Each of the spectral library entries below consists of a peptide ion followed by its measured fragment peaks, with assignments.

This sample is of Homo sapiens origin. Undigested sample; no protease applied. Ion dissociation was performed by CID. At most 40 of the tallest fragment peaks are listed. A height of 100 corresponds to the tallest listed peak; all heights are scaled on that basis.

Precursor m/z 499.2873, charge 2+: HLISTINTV
x = 151.123; relInt = 10 | x = 151.131; relInt = 16 | x = 178.249; relInt = 100 | x = 178.259; relInt = 16 | x = 219.134; relInt = 8; id = y2 | x = 251.150; relInt = 11; id = b2
x = 298.052; relInt = 9 | x = 302.171; relInt = 10; id = internal-IST | x = 315.166; relInt = 33; id = y3-H2O | x = 333.176; relInt = 12; id = y3 | x = 364.234; relInt = 11; id = b3 | x = 413.238; relInt = 14
x = 433.213; relInt = 13 | x = 440.748; relInt = 95; id = b8++ | x = 443.245; relInt = 8 | x = 449.764; relInt = 9 | x = 453.202; relInt = 11 | x = 454.247; relInt = 26
x = 467.283; relInt = 9 | x = 467.777; relInt = 9 | x = 477.163; relInt = 12 | x = 481.274; relInt = 34 | x = 540.837; relInt = 11 | x = 552.315; relInt = 10; id = b5
x = 584.287; relInt = 22 | x = 647.393; relInt = 16; id = b6-H2O | x = 665.400; relInt = 41; id = b6 | x = 673.363; relInt = 9 | x = 673.864; relInt = 9 | x = 682.363; relInt = 31
x = 682.866; relInt = 32 | x = 695.252; relInt = 10 | x = 729.421; relInt = 14; id = y7-H2O | x = 755.466; relInt = 14 | x = 778.454; relInt = 24 | x = 779.445; relInt = 31; id = b7
x = 782.403; relInt = 17 | x = 865.416; relInt = 12 | x = 868.553; relInt = 10 | x = 880.488; relInt = 15; id = b8
Chance of being right: 99%

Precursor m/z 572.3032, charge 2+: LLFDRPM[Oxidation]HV
x = 178.245; relInt = 41 | x = 178.255; relInt = 100 | x = 199.181; relInt = 11; id = a2 | x = 227.175; relInt = 4; id = b2 | x = 459.220; relInt = 23; id = y7++ | x = 467.127; relInt = 10
x = 472.228; relInt = 4 | x = 481.231; relInt = 11 | x = 481.765; relInt = 8 | x = 489.269; relInt = 13; id = b4 | x = 490.239; relInt = 4 | x = 499.235; relInt = 4; id = y4
x = 499.769; relInt = 5 | x = 501.183; relInt = 4 | x = 513.763; relInt = 49; id = b8++ | x = 515.762; relInt = 12; id = y8++ | x = 522.769; relInt = 37 | x = 540.259; relInt = 9
x = 540.303; relInt = 83; id = precursor-CH4SO++ | x = 553.802; relInt = 4 | x = 554.263; relInt = 4 | x = 554.586; relInt = 4 | x = 554.686; relInt = 20 | x = 554.805; relInt = 5
x = 562.784; relInt = 4 | x = 590.708; relInt = 5 | x = 645.372; relInt = 12; id = b5 | x = 655.335; relInt = 21; id = y5 | x = 719.055; relInt = 5 | x = 770.362; relInt = 10; id = y6
x = 789.422; relInt = 4 | x = 853.433; relInt = 10; id = y7-CH4SO | x = 889.464; relInt = 12; id = b7 | x = 892.436; relInt = 4 | x = 901.463; relInt = 21 | x = 917.428; relInt = 32; id = y7
x = 929.408; relInt = 5 | x = 958.328; relInt = 5 | x = 1014.553; relInt = 12 | x = 1016.562; relInt = 4
Chance of being right: 99%

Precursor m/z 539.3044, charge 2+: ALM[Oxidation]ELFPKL
x = 151.122; relInt = 2 | x = 151.129; relInt = 14 | x = 178.246; relInt = 21 | x = 178.256; relInt = 29 | x = 185.128; relInt = 2; id = b2 | x = 226.155; relInt = 16; id = internal-PK
x = 243.170; relInt = 2; id = y2-NH3 | x = 260.197; relInt = 11; id = y2 | x = 277.084; relInt = 4; id = internal-M[Oxidation]E | x = 301.059; relInt = 6 | x = 332.163; relInt = 7; id = b3 | x = 357.249; relInt = 100; id = y3
x = 373.223; relInt = 13; id = internal-FPK | x = 390.169; relInt = 5; id = internal-LM[Oxidation]E | x = 447.244; relInt = 33; id = y7++ | x = 461.207; relInt = 10; id = b4 | x = 473.243; relInt = 7 | x = 504.318; relInt = 77; id = y4
x = 506.105; relInt = 17 | x = 507.305; relInt = 6; id = precursor-CH4SO++ | x = 507.735; relInt = 2 | x = 516.806; relInt = 4 | x = 520.782; relInt = 2 | x = 521.305; relInt = 2
x = 521.789; relInt = 2 | x = 522.136; relInt = 17 | x = 530.306; relInt = 2 | x = 546.297; relInt = 8; id = a5 | x = 556.277; relInt = 9; id = b5-H2O | x = 574.290; relInt = 59; id = b5
x = 617.402; relInt = 9; id = y5 | x = 657.360; relInt = 7; id = b6-CH4SO | x = 693.364; relInt = 5; id = a6 | x = 703.349; relInt = 11; id = b6-H2O | x = 721.359; relInt = 86; id = b6 | x = 746.444; relInt = 29; id = y6
x = 747.373; relInt = 2 | x = 818.411; relInt = 10; id = b7 | x = 893.480; relInt = 43; id = y7 | x = 946.503; relInt = 8; id = b8
Chance of being right: 99%